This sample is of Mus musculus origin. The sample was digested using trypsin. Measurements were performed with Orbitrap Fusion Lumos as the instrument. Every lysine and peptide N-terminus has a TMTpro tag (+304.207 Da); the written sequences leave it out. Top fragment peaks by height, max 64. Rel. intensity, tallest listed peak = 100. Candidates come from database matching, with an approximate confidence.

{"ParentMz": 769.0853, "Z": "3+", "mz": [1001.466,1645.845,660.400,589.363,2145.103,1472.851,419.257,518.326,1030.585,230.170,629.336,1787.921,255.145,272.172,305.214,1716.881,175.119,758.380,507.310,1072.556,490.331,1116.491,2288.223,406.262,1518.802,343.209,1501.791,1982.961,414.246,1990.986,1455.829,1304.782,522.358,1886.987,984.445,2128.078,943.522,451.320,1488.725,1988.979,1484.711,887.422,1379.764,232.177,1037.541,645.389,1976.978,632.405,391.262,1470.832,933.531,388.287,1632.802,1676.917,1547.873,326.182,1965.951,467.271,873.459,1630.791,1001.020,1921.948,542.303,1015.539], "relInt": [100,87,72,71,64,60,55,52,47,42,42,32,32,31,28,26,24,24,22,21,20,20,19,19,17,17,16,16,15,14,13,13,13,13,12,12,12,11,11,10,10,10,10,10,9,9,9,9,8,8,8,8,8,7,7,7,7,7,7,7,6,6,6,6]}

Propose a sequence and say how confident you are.
1. NVAAPKDNEESQAAPR, probability 0.99

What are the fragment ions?
175.119 = y1+, 272.172 = y2+, 343.209 = y3+, 414.246 = y4+, 542.303 = y5+, 629.336 = y6+, 758.380 = y7+, 887.422 = y8+, 1001.466 = y9+, 1116.491 = y10+, 1645.845 = y12+, 1716.881 = y13+, 1787.921 = y14+, 1886.987 = y15+, 419.257 = b1+, 518.326 = b2+, 589.363 = b3+, 660.400 = b4+, 1304.782 = b7+, 1547.873 = b9+, 1676.917 = b10+, 255.145 = y2-NH3+, 326.182 = y3-NH3+, 984.445 = y9-NH3+, 391.262 = a1+, 490.331 = a2+, 632.405 = a4+, 645.389 = int. PKD, 305.214 = intact tag

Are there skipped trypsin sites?
Yes, 1: after K6.